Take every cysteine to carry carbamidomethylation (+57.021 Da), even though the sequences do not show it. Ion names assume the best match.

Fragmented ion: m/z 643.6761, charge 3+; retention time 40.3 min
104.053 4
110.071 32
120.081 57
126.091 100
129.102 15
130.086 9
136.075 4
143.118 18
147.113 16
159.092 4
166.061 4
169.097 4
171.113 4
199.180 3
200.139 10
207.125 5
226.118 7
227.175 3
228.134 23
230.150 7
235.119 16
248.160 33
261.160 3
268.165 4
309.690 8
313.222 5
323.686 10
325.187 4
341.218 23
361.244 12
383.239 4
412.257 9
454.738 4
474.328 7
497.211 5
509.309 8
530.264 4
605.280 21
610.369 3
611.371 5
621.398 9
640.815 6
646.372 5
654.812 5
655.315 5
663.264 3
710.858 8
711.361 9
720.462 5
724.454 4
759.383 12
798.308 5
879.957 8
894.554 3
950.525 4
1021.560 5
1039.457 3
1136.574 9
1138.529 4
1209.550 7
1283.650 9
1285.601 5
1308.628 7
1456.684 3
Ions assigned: y1 +K at 147.113; y2 +T at 248.160; y3 +I at 361.244; y4 +L at 474.328; y5 +F at 621.398; y6 +V at 720.462; y8 +DD at 950.525; y9 +A at 1021.560; y10 +D at 1136.574; y11 +F at 1283.650; y12 2+ +H at 710.858; y13 2+ +P at 759.383; y16 2+ +GLA at 879.957; b2 +K[Acetyl]G at 228.134; b3 +L at 341.218; b3 2+ at 171.113; b4 +A at 412.257; b5 +P at 509.309; b6 +H at 646.372; b6 2+ at 323.686; b8 2+ +FD at 454.738; b11 +ADD at 1209.550; b11 2+ at 605.280; b12 +V at 1308.628; b12 2+ at 654.812; y1-H2O at 129.102; y1-NH3 at 130.086; y2-H2O at 230.150; a1 at 143.118; a2 at 200.139; a3 at 313.222; internal AP at 169.097; internal LI-CO at 199.180; internal PH-CO at 207.125; internal LI at 227.175; internal PH at 235.119; internal FL at 261.160; internal PHFD at 497.211; imm(H) at 110.071; imm(F) at 120.081; imm(K(ac)-NH3) at 126.091; b12 2+ M+1 at 655.315; y12 2+ M+1 at 711.361
Candidates, best first: {"K[Acetyl]GLAPHFDADDVFLITK": "98%"}
Molecular formula: C90H137N21O26
Calculated monoisotopic mass: 1928.0044 Da
Error: +1.1 ppm
Share of listed intensity explained: 86%
Cleavages seen: 15 of 16
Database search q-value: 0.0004
From protein: Aminopeptidase N (SCO2635, Q9L200)
Taxon: Streptomyces coelicolor
Observed mass: 1928.006 Da

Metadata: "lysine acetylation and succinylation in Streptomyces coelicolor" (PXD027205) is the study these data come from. The sample material stems from Streptomyces coelicolor. The study maps lysine acetylation and succinylation in Streptomyces coelicolor and tests how deleting the sirtuin-type deacylases CobB1 and CobB2 changes them. Wild type was profiled for the acetylome, and wild type, ∆SccobB1 and ∆SccobB2 were quantified in three biological replicates after antibody enrichment of acetylated or succinylated peptides. Conditions of this sample: strain: M145; material: mycelium cells; medium: TSB with 50 mM glucose; time: log phase, 2 days. Peptides were produced with trypsin as the protease. MS/MS on Q Exactive HF-X, fragmentation by HCD.